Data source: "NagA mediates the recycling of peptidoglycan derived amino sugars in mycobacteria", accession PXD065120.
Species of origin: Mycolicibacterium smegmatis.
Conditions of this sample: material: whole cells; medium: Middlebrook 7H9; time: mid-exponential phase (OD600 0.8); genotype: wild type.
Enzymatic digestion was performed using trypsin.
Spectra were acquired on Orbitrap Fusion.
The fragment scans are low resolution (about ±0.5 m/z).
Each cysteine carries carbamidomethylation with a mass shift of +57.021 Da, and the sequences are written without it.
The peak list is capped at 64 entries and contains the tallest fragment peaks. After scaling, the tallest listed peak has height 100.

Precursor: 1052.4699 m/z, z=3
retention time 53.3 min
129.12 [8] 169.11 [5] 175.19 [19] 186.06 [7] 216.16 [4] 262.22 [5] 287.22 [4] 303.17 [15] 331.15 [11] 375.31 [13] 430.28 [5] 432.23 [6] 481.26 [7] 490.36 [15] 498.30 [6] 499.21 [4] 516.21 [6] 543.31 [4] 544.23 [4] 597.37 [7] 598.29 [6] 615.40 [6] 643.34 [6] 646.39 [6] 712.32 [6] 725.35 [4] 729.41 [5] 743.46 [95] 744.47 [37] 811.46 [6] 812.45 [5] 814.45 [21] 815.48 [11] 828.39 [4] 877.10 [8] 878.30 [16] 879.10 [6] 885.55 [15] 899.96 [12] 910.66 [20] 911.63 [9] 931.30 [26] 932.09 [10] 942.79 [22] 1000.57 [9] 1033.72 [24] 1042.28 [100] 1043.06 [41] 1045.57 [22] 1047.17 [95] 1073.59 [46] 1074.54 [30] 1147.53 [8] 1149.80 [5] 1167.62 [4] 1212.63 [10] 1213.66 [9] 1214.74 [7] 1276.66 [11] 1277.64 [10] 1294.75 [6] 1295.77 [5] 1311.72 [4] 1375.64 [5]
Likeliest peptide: NTDELRENWNESHRWDPQWTEEQR
P(correct): 90%
Modified residues: none
Theoretical neutral mass: 3154.3878 Da
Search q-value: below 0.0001
Taxon: Mycolicibacterium smegmatis
Neutral mass: 3154.388 Da
Order not shown by the fragments: N1-T2, E4-R6, N8-E11, S12-D16, P17-E21
Peaks accounted for:
y1 175.19
b2 216.16
y2 303.17
b3 331.15
y3 432.23
y4-H2O 543.31
b6-NH3 712.32
b6 729.41
y13++ 878.30
y14++ or y21+++ 942.79
b16++ 1042.28
y8 1073.59
y8 13C 1074.54
y17++ 1149.80